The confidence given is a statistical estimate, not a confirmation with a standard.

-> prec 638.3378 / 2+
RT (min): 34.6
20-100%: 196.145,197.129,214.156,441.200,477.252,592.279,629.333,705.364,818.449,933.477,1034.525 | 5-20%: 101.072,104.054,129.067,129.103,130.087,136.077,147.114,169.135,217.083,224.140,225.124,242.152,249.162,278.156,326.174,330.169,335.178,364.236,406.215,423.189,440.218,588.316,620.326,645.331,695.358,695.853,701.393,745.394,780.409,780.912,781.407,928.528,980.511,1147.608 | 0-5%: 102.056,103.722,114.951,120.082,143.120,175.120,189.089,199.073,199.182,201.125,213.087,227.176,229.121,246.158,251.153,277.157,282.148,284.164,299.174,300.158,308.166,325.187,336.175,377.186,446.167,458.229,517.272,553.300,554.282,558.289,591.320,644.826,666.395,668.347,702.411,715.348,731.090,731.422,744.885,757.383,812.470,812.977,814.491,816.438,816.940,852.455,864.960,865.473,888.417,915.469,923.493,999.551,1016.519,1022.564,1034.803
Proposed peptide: QITDLLDAAGMK
Assignment confidence: secure
Competing matches: none
Elemental formula: C54H94N14O19S
Monoisotopic mass: 1274.6540 Da
Precursor mass error: +5.5 ppm
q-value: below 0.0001
Protein match: L-threonine dehydrogenase (C3Y92_00550, A0A4P6HFU0)
Protein positions: 54-65
Order taken from the database: none
Peak annotations:
y10	1034.525
precursor-H2O²⁺	629.333
a2	214.156
y7	705.364
y6	592.279
y8	818.449
y9	933.477
b4-NH3	441.200
y5	477.252
y3	335.178
internal-TD	217.083
b2	242.152
y4	406.215
b2-H2O	224.140
internal-AG	129.067
b4-H2O	440.218
y1	147.114
b3-NH3	326.174
b10-H2O	980.511
b7-H2O	781.407
b2-NH3	225.124
y1-H2O	129.103
internal-ITD	330.169
y2	278.156
a1	101.072
Imm-M	104.054
y1-NH3	130.087
y11	1147.608
b5-NH3	554.282
b8-H2O	852.455
b3-H2O	325.187
internal-TD-CO	189.089
y10-H2O	1016.519
b5-H2O	553.300
b4	458.229
internal-TD-H2O	199.073
internal-DL-CO	201.125
internal-LL-CO	199.182
internal-LDA	300.158
b9-H2O	923.493
internal-DL	229.121
y9-H2O	915.469
internal-LL	227.176

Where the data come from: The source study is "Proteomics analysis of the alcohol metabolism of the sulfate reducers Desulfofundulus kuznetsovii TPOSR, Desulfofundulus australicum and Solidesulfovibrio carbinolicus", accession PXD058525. Conditions of this sample: material: cells; genotype: wild type; treatment: electron donor: methanol; dose: 20 mM; medium: sulfate basal medium with cobalt and vitamin B12; time: mid-exponential phase. The digest was prepared with trypsin. Spectra were acquired by HCD fragmentation; the instrument was Orbitrap Exploris 480.